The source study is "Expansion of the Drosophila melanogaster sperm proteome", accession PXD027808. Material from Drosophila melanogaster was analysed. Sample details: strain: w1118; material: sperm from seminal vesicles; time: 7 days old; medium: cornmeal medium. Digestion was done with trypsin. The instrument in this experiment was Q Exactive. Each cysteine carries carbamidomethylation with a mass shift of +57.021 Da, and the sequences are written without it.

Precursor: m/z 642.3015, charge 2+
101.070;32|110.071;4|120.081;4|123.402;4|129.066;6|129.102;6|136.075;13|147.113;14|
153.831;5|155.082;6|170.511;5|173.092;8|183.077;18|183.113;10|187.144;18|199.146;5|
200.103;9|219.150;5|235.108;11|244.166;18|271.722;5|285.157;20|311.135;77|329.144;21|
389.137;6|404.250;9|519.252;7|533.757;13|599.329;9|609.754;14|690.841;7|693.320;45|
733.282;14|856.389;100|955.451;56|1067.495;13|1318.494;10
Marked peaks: 101.070 Q immonium, 129.102 y1-H2O, 136.075 Y immonium, 147.113 y1, 173.092 a2, 183.077 b2-H2O, 200.103 int. AQ, 311.135 b3-H2O, 329.144 b3, 404.250 y4, 693.320 y6, 856.389 y7, 955.451 y8
First choice: EAQVYCEGTVK [high]
Theoretical neutral mass: 1282.5864 Da
Precursor mass error: +1.6 ppm
Backbone bonds with an ion: 5 of 10
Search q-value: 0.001
Precursor neutral mass: 1282.588 Da
Residues the ladder does not order: E1-Q3, C6-E7, G8-V10